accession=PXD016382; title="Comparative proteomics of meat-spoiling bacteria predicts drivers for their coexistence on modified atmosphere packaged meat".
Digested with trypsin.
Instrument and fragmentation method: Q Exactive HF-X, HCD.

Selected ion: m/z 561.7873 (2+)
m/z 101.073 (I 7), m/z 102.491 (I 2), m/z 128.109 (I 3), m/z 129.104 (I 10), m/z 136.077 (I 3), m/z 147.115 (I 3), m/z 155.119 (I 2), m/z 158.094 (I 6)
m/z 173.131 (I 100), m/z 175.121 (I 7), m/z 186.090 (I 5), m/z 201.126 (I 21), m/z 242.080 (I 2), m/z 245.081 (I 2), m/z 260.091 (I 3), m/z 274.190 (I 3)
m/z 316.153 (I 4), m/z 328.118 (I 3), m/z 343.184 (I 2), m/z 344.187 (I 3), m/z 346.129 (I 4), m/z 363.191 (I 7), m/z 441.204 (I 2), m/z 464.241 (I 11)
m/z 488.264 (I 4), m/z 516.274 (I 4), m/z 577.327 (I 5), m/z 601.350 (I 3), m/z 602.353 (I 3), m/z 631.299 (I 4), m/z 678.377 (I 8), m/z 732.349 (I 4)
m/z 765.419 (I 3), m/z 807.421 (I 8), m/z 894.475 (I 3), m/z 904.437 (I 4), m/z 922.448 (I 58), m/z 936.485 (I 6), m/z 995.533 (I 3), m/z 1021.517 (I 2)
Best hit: TVDETITSEK (0.99)
Mods: none | Formula: C46H79N11O21 | Precursor mass error: +13.2 ppm | Backbone bonds with an ion: 8 of 9 | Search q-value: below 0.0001 | Neutral mass: 1121.560 Da | Residues the ladder does not order: S8-E9
Fragment matches: [(129.104, "y1-H2O"), (147.115, "y1"), (173.131, "a2"), (201.126, "b2"), (245.081, "int(DE)"), (316.153, "b3"), (328.118, "int(DET-H2O)"), (344.187, "int(ETI)"), (346.129, "int(DET)"), (363.191, "y3"), (464.241, "y4"), (577.327, "y5"), (678.377, "y6"), (807.421, "y7"), (904.437, "y8-H2O"), (922.448, "y8"), (1021.517, "y9")]